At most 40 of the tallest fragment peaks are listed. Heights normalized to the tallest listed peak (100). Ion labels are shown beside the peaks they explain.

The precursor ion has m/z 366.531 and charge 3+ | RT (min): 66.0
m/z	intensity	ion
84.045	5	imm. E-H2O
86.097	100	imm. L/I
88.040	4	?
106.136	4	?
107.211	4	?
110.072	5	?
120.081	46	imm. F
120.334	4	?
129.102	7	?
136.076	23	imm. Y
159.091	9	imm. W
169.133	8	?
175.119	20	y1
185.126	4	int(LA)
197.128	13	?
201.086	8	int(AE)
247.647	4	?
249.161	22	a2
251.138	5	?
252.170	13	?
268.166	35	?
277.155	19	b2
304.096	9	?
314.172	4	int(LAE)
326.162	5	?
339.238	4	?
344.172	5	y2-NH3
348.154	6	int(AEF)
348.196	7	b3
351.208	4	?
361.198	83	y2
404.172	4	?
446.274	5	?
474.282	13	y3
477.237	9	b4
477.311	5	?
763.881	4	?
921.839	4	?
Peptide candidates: {"YLAEFIWR": "confident"}
Molecular formula: C55H76N12O12
Bonds covered: 6 of 7
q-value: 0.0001
Observed mass: 1096.571 Da

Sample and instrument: This one is from Maribacter sp. MAR_2009_72. Cells pelleted, bead-beating lysis, short SDS-PAGE run, in-gel trypsin digestion, C18 desalting; EASY-nLC 1200 with self-packed C18 column, 85 min gradient, Q Exactive HF data-dependent top 15 acquisition, label-free quantification. Conditions of this sample: strain: MAR_2009_72 (DSM 29384); material: cells; medium: HaHa_100V with 0.3 g/L casamino acids; treatment: galactose; dose: 2 g/L; time: harvest at OD600 0.25. Enzyme used for proteolysis: trypsin. The spectra come from Q Exactive HF, and fragmentation was by HCD.